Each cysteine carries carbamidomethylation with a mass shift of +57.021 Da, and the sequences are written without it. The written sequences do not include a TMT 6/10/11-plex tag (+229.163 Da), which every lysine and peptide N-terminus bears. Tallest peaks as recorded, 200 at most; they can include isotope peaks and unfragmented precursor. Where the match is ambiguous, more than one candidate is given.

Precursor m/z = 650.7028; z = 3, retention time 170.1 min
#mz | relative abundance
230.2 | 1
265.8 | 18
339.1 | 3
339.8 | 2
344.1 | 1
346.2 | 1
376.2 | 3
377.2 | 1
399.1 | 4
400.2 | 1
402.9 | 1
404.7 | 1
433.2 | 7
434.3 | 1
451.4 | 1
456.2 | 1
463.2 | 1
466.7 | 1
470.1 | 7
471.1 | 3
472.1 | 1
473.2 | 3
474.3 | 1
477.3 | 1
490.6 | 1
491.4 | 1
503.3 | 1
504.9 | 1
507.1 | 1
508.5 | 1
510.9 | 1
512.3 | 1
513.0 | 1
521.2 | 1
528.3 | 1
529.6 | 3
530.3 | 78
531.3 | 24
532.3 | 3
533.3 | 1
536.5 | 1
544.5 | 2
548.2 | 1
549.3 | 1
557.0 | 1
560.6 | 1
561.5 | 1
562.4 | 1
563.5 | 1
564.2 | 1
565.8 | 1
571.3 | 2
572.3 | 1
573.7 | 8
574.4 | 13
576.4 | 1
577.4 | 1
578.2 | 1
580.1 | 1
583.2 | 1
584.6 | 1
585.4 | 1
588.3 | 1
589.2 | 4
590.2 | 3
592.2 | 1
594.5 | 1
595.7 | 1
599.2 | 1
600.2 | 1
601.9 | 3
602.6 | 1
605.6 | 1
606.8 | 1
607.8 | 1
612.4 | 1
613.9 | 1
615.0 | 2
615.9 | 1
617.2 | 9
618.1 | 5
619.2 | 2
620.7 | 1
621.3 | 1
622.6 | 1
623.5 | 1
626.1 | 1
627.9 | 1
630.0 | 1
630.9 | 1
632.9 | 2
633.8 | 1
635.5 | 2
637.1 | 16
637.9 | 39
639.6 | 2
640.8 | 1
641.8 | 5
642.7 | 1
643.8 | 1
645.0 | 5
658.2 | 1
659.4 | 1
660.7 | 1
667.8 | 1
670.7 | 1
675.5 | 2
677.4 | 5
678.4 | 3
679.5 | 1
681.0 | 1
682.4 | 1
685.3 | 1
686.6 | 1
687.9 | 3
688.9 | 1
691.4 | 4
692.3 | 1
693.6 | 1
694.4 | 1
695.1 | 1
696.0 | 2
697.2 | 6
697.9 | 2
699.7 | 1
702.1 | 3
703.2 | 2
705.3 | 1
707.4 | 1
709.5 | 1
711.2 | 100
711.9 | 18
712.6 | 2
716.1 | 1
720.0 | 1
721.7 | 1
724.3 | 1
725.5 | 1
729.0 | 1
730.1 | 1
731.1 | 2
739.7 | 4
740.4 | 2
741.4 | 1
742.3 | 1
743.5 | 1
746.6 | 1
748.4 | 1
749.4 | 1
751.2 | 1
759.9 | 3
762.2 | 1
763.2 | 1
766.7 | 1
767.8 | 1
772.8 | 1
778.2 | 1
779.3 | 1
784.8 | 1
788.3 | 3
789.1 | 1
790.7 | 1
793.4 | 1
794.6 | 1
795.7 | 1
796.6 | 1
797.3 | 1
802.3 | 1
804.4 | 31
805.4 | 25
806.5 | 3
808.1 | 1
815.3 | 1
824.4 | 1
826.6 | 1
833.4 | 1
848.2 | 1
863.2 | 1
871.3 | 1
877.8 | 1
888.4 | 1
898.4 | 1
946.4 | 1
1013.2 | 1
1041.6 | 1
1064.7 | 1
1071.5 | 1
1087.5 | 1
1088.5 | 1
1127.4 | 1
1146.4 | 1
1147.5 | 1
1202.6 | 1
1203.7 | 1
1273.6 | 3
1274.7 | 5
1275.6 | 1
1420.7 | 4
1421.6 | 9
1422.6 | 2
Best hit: QYGIIPWN(+0.98)AFPGK
Certainty: uncertain
Close rivals: Q(+0.98)YGIIPWNAFPGK - outside chance
Protein match: Neuronal membrane glycoprotein M6-b (GPM6B, Q13491); Position in protein: 191-203; Species: Homo sapiens
Peak assignments (first sequence): y3^2 265.8, y4^2 339.1, y1 376.2, y1+i 377.2, y2 433.2, y2+i 434.3, y3 530.3, y3+i 531.3, y8^2 573.7, b8^2 601.9, b9^2 637.1, y4 677.4, y4+i 678.4, b4 691.4, b4+i 692.3, b10^2 711.2, b5 804.4, b9 1273.6, b10 1420.7

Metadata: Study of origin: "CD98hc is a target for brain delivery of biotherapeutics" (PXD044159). The sample under study is from Homo sapiens. Digestion of the proteins employed trypsin. Run on Orbitrap Fusion, fragmented with CID. The fragment scans are low resolution (about ±0.5 m/z).